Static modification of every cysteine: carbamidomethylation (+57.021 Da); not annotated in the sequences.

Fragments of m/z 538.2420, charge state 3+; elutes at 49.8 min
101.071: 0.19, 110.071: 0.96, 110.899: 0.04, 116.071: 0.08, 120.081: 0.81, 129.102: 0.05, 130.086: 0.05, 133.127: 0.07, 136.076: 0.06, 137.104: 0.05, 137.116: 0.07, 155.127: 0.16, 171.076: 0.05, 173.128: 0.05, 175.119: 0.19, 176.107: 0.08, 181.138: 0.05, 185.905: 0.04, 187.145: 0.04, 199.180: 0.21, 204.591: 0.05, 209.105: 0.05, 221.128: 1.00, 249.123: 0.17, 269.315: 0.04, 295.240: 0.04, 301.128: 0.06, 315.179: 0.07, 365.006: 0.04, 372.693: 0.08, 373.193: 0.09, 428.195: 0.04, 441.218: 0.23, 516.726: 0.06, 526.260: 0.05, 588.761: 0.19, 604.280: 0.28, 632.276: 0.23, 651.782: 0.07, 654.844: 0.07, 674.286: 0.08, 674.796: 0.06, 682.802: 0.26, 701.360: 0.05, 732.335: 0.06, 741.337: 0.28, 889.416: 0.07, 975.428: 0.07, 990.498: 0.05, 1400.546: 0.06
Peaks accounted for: 221.128 is a2, 110.071 is imm H, 120.081 is imm F, 604.280 is y4, 741.337 is y5, 682.802 is y11++, 632.276 is y10++, 441.218 is y3, 175.119 is y1, 588.761 is y9++, 249.123 is b2, 674.286 is y11-NH3++, 975.428 is y7, 301.128 is HY internal, 136.076 is imm Y
First choice: TFTSSNSFHYHER - near certain, 99%
PTMs: none; Precursor error: -1.5 ppm; From protein: Zinc finger protein 878 (ZNF878, C9JN71); Neutral mass: 1611.704 Da

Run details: Sample: Homo sapiens. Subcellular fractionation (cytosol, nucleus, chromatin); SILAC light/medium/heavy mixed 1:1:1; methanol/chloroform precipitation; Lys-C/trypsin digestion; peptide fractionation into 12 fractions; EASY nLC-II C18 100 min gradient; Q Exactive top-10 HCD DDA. Conditions of this sample: material: cultured cells; method: SILAC triplex (light, medium, heavy), Q Exactive HCD DDA; mixed cell types: embryonic stem cells, embryonic stem cell-derived MSC, bone marrow-derived MSC; extract: cytosolic protein fraction; fraction: 8. Cleaved with trypsin. Fragmentation used: HCD.